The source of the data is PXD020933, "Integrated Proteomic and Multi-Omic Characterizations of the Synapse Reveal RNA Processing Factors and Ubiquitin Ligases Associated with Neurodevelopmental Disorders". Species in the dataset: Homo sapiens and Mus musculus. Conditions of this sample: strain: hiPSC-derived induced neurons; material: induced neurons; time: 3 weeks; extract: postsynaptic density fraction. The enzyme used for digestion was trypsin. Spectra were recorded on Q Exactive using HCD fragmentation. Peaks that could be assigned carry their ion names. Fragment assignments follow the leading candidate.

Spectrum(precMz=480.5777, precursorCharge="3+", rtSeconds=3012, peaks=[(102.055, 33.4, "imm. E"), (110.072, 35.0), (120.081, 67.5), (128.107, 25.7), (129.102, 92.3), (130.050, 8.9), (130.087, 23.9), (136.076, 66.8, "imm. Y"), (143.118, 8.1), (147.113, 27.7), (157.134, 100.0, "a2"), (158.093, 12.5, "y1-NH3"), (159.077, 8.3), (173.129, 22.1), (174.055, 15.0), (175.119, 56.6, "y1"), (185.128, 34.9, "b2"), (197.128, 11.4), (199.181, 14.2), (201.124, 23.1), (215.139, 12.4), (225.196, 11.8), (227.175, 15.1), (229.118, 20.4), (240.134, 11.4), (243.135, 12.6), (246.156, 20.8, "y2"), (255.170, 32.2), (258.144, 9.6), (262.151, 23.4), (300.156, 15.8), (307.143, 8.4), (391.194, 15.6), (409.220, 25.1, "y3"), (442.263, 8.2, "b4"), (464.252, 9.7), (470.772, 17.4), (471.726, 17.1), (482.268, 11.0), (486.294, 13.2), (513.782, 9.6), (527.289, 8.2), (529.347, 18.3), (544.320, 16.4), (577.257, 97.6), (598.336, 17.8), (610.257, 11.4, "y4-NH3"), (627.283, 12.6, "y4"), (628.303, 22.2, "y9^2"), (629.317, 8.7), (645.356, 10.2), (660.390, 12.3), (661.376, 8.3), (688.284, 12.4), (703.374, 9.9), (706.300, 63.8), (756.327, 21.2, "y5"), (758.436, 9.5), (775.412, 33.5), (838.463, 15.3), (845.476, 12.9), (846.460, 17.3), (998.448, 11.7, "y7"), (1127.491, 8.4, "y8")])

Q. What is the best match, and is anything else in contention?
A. AIKELEEW[Dioxidation]YAR, 90%

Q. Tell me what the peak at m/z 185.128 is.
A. m/z 185.128 is b2: the first 2 residues (AI), charge 1+.